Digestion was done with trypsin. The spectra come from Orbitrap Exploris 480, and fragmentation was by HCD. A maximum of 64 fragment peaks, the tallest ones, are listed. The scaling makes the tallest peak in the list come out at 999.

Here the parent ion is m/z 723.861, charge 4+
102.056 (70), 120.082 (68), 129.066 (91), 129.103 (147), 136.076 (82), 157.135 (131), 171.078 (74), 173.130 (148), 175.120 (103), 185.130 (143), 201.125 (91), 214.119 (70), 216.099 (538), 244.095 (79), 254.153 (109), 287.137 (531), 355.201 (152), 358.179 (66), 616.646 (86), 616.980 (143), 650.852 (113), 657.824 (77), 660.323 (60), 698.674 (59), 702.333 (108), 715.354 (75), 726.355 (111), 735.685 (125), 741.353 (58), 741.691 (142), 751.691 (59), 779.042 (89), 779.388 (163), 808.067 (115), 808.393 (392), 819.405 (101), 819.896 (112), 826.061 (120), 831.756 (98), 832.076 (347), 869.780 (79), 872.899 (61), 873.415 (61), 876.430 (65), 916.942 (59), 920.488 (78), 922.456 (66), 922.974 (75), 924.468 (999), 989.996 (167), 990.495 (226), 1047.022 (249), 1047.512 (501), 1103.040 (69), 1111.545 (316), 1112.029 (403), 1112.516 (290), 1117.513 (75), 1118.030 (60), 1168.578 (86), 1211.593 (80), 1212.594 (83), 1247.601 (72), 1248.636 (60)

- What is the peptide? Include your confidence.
  1. TNALASLENMPLWHERDISHSSVER	almost certain, 99%

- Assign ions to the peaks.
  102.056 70 immonium E
120.082 68 unknown
129.066 91 unknown
129.103 147 unknown
136.076 82 unknown
157.135 131 unknown
171.078 74 unknown
173.130 148 unknown
175.120 103 y1
185.130 143 unknown
201.125 91 unknown
214.119 70 unknown
216.099 538 b2
244.095 79 unknown
254.153 109 unknown
287.137 531 b3
355.201 152 unknown
358.179 66 unknown
616.646 86 y15^3
616.980 143 y15^3 iso1
650.852 113 unknown
657.824 77 y11^2
660.323 60 b17^3
698.674 59 unknown
702.333 108 unknown
715.354 75 unknown
726.355 111 y12^2
735.685 125 unknown
741.353 58 y18^3
741.691 142 y18^3 iso1
751.691 59 unknown
779.042 89 y19^3
779.388 163 unknown
808.067 115 y20^3
808.393 392 unknown
819.405 101 y13^2
819.896 112 unknown
826.061 120 unknown
831.756 98 y21^3
832.076 347 unknown
869.780 79 unknown
872.899 61 unknown
873.415 61 unknown
876.430 65 unknown
916.942 59 unknown
920.488 78 unknown
922.456 66 unknown
922.974 75 unknown
924.468 999 y15^2
989.996 167 y16^2
990.495 226 y16^2 iso1
1047.022 249 y17^2
1047.512 501 unknown
1103.040 69 y18-NH3^2
1111.545 316 y18^2
1112.029 403 unknown
1112.516 290 unknown
1117.513 75 unknown
1118.030 60 unknown
1168.578 86 y10-NH3
1211.593 80 y20^2
1212.594 83 unknown
1247.601 72 unknown
1248.636 60 unknown

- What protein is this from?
  Adenylosuccinate lyase (C3Y92_19930, A0A4P6HRR1, Solidesulfovibrio carbinolicus), residues 286 to 310.

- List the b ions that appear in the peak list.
  b2, b3 and b17.

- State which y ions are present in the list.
  y1, y11, y12, y13, y15, y16, y17, y18, y19, y20 and y21.

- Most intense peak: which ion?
  Assignment for m/z 924.468: y15^2, i.e. the last 15 residues (PLWHERDISHSSVER), charge 2+.